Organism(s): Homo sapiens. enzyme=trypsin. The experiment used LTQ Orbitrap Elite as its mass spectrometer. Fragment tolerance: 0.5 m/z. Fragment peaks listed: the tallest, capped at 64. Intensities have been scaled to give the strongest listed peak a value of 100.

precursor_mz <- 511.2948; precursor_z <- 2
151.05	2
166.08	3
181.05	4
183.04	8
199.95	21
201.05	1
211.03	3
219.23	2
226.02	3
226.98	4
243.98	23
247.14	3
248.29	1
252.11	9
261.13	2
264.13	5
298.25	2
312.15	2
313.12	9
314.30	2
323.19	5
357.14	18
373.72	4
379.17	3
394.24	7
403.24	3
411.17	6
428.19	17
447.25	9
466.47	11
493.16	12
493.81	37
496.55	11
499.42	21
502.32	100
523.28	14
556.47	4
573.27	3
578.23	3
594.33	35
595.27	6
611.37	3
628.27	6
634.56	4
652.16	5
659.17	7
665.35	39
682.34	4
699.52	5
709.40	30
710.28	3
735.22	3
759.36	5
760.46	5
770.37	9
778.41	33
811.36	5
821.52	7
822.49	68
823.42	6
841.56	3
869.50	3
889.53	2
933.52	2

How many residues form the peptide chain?
Number of residues: 9.

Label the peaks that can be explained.
151.05 (y(1) +K(+4.03)), 252.11 (y(2) +T), 709.40 (y(6)), 822.49 (y(7) +L), 199.95 (b(2) +AQ), 313.12 (b(3) +L), 770.37 (b(7)), 578.23 (y(5)-NH3), 933.52 (y(8)-NH3), 183.04 (b(2)-NH3), 502.32 (precursor-H2O^2), 710.28 (y(6) isotope), 823.42 (y(7) isotope)

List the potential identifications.
AQLNETLTK(+4.03) (confidence 98%)

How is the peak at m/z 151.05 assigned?
The ion y(1) accounts for m/z 151.05: the last residue (K), charge 1+.

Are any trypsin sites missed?
Count: 0.

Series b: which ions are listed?
b2, b3 and b7.